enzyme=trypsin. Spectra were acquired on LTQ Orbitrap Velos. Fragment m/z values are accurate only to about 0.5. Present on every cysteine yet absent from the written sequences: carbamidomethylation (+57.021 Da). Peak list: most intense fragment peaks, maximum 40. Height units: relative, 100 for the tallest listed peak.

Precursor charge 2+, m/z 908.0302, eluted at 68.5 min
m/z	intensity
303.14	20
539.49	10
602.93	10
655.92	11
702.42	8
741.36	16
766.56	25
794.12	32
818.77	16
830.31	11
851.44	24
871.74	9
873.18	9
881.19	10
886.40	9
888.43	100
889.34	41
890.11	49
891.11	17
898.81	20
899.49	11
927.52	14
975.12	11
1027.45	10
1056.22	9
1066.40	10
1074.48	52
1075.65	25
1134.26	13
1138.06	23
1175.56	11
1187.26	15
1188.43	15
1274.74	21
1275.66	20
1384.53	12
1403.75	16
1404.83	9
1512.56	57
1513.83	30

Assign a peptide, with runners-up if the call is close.
IGIKESLWPFLIDKR
ID confidence: 99%

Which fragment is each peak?
y7+ = 888.43, b13+ = 1512.56, y8+ = 1074.48, y7+ isotope = 889.34, y12++ = 766.56, y8+ isotope = 1075.65, y14++ = 851.44, y10+ = 1274.74, y10+ isotope = 1275.66, prec-H2O++ = 898.81, y2+ = 303.14, y11+ = 1403.75, b7+ = 741.36, b8+ = 927.52, y11+ isotope = 1404.83, y11++ = 702.42